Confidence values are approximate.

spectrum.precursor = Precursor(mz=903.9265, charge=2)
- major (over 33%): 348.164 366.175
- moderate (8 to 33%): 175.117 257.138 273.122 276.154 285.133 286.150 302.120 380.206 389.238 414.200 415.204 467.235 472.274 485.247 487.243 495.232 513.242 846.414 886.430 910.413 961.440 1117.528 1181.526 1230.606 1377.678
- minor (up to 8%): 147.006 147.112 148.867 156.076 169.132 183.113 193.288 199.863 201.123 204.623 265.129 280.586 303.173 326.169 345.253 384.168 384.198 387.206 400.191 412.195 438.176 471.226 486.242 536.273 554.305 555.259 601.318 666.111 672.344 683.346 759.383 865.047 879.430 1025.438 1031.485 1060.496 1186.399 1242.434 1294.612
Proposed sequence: EVHFLGVDSSAEM(ox)LEK (near certain)
Modified residues: oxidation on M13; Molecular formula: C78H123N19O28S; Monoisotopic mass: 1805.8506 Da; Error: -6.7 ppm; Intensity explained: 55%; Bonds covered: 10 of 15; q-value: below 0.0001; Precursor neutral mass: 1805.838 Da; Order not fixed by the main ion series: E1-H3, S9-E12
Annotated peaks:
y1	147.112
y2	276.154
y3	389.238
y4	536.273
y8	910.413
y9	1025.438
y11	1181.526
y12	1294.612
b3	366.175
b4	513.242
b6	683.346
y4-64	472.274
y5-64	601.318
y7-64	759.383
y8-64	846.414
y9-64	961.440
y11-64	1117.528
y12-64	1230.606
y13-64	1377.678
b3-18	348.164
b4-18	495.232
b8-18	879.430
a2	201.123
a4	485.247
int. VHF	384.198

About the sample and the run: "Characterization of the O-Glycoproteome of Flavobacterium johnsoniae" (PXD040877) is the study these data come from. Biological source: Flavobacterium johnsoniae UW101. Experimental condition: strain: UW101; material: soluble fraction; extract: SDS-PAGE gel bands, trypsin digest. Enzyme used for proteolysis: trypsin. Analysis was carried out on Orbitrap Fusion Lumos.